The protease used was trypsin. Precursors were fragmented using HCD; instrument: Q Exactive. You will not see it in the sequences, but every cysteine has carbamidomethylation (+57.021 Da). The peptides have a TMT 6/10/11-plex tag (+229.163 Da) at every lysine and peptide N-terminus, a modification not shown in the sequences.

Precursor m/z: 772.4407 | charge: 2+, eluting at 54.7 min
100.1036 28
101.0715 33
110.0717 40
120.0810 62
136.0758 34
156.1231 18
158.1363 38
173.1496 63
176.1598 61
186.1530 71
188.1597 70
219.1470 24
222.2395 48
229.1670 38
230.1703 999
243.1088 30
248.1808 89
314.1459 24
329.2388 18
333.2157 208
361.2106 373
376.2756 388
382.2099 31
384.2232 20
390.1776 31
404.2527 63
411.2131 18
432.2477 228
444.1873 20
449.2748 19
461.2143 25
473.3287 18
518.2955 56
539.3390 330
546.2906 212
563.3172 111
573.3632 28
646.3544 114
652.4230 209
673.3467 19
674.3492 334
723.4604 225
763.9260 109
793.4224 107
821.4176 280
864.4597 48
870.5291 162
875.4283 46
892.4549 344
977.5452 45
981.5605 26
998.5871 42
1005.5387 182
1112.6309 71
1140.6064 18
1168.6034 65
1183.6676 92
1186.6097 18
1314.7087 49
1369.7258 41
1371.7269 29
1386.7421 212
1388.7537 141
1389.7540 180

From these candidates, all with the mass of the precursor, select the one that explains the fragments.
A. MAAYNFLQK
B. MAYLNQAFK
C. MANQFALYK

Selected: C, MANQFALYK. Matches (b and y ions) = 6 for A, 6 for B and 16 for C.

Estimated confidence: very high, 99%
Explained peaks:
m/z 230.1703: intact tag
m/z 376.2756: y1
m/z 361.2106: b1
m/z 892.4549: b6
m/z 674.3492: b4
m/z 539.3390: y2
m/z 821.4176: b5
m/z 432.2477: b2
m/z 723.4604: y4
m/z 546.2906: b3
m/z 652.4230: y3
m/z 333.2157: a1
m/z 1005.5387: b7
m/z 870.5291: y5
m/z 646.3544: a4
m/z 763.9260: p-NH3(2+)
m/z 793.4224: a5
m/z 1183.6676: y8
m/z 1112.6309: y7
m/z 1168.6034: b8
m/z 404.2527: a2
m/z 120.0810: F immonium
m/z 518.2955: a3
m/z 864.4597: a6
m/z 875.4283: b6-NH3
m/z 977.5452: a7
m/z 998.5871: y6
m/z 136.0758: Y immonium
m/z 101.0715: Q immonium
m/z 390.1776: internal-NQF
m/z 243.1088: internal-NQ
m/z 981.5605: y6-NH3
m/z 461.2143: internal-ANQF
m/z 314.1459: internal-ANQ
m/z 1140.6064: a8